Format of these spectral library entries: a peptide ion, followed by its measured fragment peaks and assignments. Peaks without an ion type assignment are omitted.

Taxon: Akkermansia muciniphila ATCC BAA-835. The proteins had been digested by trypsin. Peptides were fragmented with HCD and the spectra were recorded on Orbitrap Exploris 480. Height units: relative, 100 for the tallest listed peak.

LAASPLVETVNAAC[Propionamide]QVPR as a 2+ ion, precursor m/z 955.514
157.133 6 a2
159.077 6 int. AS
175.119 6 y1
183.149 14 int. PL-CO
185.128 25 b2
211.144 26 int. PL
230.113 5 int. AAS
256.165 17 b3
272.172 40 y2
298.176 16 int. SPL
310.212 19 int. PLV
315.203 6 a4
325.187 9 b4-H2O
343.198 17 b4
371.240 10 y3
422.240 4 b5-H2O
439.255 15 int. PLVE
440.252 12 b5
499.299 8 y4
525.342 5 a6
535.324 5 b6-H2O
540.307 8 int. PLVET
553.337 11 b6
624.407 4 a7
634.396 6 b7-H2O
652.403 13 b7
673.346 22 y5
744.383 27 y6
775.412 5 y14-H2O 2+
775.910 8 y14-NH3 2+
781.447 6 b8
784.414 24 y14 2+
784.917 26 y14 2+ isotope
815.420 22 y7
864.490 5 b9-H2O
929.463 66 y8
946.990 7 parent-NH3 2+
1028.532 35 y9
1129.578 58 y10
1240.619 6 y11-H2O
1258.621 100 y11
1357.690 40 y12
1470.770 10 y13
1567.827 37 y14
Est. probability: 90%